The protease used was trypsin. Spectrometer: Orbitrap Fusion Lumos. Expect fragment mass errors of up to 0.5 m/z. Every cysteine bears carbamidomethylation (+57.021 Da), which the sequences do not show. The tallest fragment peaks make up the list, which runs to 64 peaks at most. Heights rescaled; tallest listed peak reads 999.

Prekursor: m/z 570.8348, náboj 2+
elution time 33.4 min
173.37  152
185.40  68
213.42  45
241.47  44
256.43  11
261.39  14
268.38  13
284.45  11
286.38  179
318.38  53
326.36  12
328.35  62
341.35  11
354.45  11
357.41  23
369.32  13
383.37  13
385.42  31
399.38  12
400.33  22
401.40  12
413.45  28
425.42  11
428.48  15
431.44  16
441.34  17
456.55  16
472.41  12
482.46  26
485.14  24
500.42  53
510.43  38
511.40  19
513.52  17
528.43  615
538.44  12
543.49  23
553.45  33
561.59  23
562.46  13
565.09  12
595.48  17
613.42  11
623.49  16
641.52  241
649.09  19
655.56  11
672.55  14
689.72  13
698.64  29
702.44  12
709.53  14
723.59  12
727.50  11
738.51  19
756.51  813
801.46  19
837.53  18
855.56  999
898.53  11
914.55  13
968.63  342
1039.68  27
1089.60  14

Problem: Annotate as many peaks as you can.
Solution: 318.38 is y4, 528.43 is y6, 641.52 is y7, 756.51 is y8, 855.56 is y9, 968.63 is y10, 485.14 is y10++, 1039.68 is y11, 173.37 is b2, 286.38 is b3, 385.42 is b4, 500.42 is b5, 413.45 is y5-H2O, 510.43 is y6-H2O, 482.46 is b5-H2O, 357.41 is a4

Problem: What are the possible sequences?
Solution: TAIVDIPLGGGK [99%]

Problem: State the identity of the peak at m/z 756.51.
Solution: m/z 756.51 is y8: the last 8 residues (DIPLGGGK), charge 1+.